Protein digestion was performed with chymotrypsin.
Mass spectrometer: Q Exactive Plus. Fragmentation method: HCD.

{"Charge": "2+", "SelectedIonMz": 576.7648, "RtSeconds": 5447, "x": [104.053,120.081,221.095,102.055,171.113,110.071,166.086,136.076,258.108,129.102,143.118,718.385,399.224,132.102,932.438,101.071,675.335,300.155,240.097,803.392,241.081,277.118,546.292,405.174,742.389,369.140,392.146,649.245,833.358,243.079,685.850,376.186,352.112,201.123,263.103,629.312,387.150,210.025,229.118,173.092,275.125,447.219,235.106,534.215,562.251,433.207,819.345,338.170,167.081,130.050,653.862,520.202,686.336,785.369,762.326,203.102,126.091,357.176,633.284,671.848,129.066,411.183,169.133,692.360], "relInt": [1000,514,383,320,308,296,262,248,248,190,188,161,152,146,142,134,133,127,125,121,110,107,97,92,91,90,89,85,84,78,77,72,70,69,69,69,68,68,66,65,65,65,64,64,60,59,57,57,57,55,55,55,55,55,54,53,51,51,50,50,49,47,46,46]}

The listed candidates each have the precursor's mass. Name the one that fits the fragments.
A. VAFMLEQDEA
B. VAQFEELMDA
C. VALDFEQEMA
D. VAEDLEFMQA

Answer C: VALDFEQEMA.

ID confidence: 99%
Matched peaks: Imm-Q 101.071, Imm-E 102.055, Imm-M 104.053, Imm-F 120.081, a2 143.118, b2 171.113, y2 221.095, int(ALD) 300.155, int(EQE-H2O) 369.140, int(LDF) 376.186, int(EQE) 387.150, int(DFE) 392.146, b4 399.224, int(FEQ) 405.174, int(DFEQ) 520.202, b5 546.292, b6 675.335, b7 803.392, b8 932.438